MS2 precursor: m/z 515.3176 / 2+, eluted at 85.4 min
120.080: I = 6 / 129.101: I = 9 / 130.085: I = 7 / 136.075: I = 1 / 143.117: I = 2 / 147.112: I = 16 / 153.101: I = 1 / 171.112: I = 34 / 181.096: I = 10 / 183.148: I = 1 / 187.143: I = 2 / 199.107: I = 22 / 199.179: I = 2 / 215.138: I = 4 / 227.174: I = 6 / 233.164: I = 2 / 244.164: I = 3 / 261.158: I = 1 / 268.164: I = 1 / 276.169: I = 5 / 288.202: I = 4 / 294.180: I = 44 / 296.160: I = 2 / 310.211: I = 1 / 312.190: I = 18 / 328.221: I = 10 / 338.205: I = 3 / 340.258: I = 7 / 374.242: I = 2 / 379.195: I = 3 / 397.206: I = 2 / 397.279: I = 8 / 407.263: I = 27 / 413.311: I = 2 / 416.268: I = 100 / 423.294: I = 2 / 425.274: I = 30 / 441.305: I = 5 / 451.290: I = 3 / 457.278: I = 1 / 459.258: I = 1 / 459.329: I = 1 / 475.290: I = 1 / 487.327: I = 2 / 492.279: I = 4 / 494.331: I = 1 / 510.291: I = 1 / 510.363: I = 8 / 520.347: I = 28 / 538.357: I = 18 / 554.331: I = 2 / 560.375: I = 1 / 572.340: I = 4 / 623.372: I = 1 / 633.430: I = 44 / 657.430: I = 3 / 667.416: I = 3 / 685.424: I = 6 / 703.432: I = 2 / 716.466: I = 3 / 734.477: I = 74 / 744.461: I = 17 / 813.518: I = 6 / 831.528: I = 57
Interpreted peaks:
- 147.11: y1
- 294.18: y2
- 407.26: y3
- 520.35: y4
- 633.43: y5
- 734.48: y6
- 831.53: y7
- 416.27: y7++
- 199.11: b2
- 296.16: b3
- 397.21: b4
- 510.29: b5
- 623.37: b6
- 129.10: y1-H2O
- 130.09: y1-NH3
- 276.17: y2-H2O
- 716.47: y6-H2O
- 813.52: y7-H2O
- 181.10: b2-H2O
- 379.20: b4-H2O
- 492.28: b5-H2O
- 171.11: a2
- 268.16: a3
- 187.14: int TL-CO
- 199.18: int LL-CO
- 215.14: int TL
- 227.17: int LL
- 233.16: int LF-CO
- 261.16: int LF
- 310.21: int TLL-H2O
- 312.19: int IPT
- 328.22: int TLL
- 340.26: int LLL
- 374.24: int LLF
- 425.27: int IPTL
- 441.31: int TLLL
- 487.33: int LLLF
- 538.36: int PTLLL
- 685.42: int PTLLLF
- 120.08: imm F
Best candidate: [+27.9949]-GIPTLLLFK
ID confidence: moderate, 80%
Alternative assignments: none

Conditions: Proteolysis was carried out with trypsin. Instrument: Orbitrap Fusion Lumos; fragmentation: HCD.